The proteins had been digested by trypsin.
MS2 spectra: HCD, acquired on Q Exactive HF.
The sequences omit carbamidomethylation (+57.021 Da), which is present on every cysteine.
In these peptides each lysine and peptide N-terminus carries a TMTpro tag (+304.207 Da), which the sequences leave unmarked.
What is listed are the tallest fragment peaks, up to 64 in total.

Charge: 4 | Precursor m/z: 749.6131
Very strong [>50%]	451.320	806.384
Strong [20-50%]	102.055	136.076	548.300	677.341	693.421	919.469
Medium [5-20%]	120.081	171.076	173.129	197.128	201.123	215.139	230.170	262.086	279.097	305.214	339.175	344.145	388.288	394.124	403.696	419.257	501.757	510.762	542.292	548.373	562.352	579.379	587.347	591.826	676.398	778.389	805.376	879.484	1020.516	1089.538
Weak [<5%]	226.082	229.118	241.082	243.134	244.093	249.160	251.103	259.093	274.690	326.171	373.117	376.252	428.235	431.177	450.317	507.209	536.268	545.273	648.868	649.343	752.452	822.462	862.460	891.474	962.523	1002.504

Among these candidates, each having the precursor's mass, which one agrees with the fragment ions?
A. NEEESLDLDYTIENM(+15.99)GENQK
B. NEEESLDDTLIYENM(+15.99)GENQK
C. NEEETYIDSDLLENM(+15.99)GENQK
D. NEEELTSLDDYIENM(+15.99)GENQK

Choice D, NEEELTSLDDYIENM(+15.99)GENQK. The counts of b and y ions that match are 9 for A, 9 for B, 9 for C and 11 for D.

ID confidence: 0.99
Peak identities:
* 451.32 = y1
* 579.38 = y2
* 693.42 = y3
* 822.46 = y4
* 879.48 = y5
* 419.26 = b1
* 548.30 = b2
* 677.34 = b3
* 806.38 = b4
* 919.47 = b5
* 1020.52 = b6
* 562.35 = y2-NH3
* 676.40 = y3-NH3
* 862.46 = y5-NH3
* 962.52 = y6-CH4SO
* 1002.50 = b6-H2O
* 1089.54 = b7-H2O
* 649.34 = a3
* 778.39 = a4
* 891.47 = a5
* 173.13 = internal SL-CO
* 197.13 = internal LT-H2O
* 201.12 = internal SL
* 215.14 = internal LT
* 226.08 = internal EN-H2O
* 229.12 = internal LD
* 241.08 = internal EE-H2O
* 243.13 = internal EL
* 244.09 = internal EN
* 251.10 = internal DY-CO
* 259.09 = internal EE
* 262.09 = internal NM(+15.99)
* 279.10 = internal DY
* 344.15 = internal LDD
* 394.12 = internal DDY
* 431.18 = internal SLDD
* 507.21 = internal LDDY
* 102.06 = immonium E
* 136.08 = immonium Y
* 305.21 = cleaved tag